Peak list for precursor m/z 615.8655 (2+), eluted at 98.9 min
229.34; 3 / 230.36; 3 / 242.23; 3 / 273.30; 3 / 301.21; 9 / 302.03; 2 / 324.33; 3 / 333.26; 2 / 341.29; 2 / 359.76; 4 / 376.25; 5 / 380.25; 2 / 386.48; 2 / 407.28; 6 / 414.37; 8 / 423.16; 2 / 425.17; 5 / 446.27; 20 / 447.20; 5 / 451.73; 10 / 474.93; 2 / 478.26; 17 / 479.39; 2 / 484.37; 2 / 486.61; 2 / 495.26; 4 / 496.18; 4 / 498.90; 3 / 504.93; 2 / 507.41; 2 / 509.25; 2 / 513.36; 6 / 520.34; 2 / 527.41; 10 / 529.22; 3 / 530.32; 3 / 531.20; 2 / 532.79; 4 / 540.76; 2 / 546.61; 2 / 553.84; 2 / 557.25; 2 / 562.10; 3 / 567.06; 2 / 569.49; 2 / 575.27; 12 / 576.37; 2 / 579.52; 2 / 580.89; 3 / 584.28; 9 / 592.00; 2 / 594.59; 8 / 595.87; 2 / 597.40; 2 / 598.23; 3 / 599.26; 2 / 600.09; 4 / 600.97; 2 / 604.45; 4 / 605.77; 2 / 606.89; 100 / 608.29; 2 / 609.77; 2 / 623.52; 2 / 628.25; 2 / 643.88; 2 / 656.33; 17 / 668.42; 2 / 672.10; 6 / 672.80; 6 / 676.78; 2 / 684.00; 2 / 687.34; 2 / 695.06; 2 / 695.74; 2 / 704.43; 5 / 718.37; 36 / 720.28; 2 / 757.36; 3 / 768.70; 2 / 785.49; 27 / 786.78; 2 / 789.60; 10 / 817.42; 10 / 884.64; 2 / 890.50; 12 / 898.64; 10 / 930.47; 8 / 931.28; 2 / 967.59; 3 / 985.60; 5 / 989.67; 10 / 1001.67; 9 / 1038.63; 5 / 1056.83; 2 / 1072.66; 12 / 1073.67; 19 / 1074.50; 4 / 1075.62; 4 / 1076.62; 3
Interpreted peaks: 273.30 a1, 301.21 b1, 414.37 b2, 446.27 y4, 447.20 y4 M+1, 527.41 b3, 557.25 y5-H2O, 575.27 y5, 576.37 y5 M+1, 606.89 p-H2O^2+, 656.33 b4, 687.34 y6-NH3, 704.43 y6, 785.49 b5, 817.42 y7, 898.64 b6, 930.47 y8, 931.28 y8 M+1, 967.59 b7-H2O, 985.60 b7, 1038.63 b8-H2O
Likeliest peptide: (tmt)-ALIEELSAR
Confidence in the match: 99%
Monoisotopic mass: 1229.7182 Da | Matched intensity: 44% | Bonds covered: 7 of 8 | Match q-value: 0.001 | Source protein: Hydroxylamine reductase (PAPYR_8970, A0ABQ8U9F8) | Position in protein: 100-108 | Measured neutral mass: 1229.716 Da | Order not shown by the fragments: A8-R9

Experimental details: The sample comes from Paratrimastix pyriformis. Sample details: material: cells; tmt channels: differential centrifugation subcellular fractions (LOPIT). The digesting enzyme was trypsin. Mass spectrometer: Orbitrap Fusion. Fragmentation method: CID. Expect fragment mass errors of up to 0.5 m/z.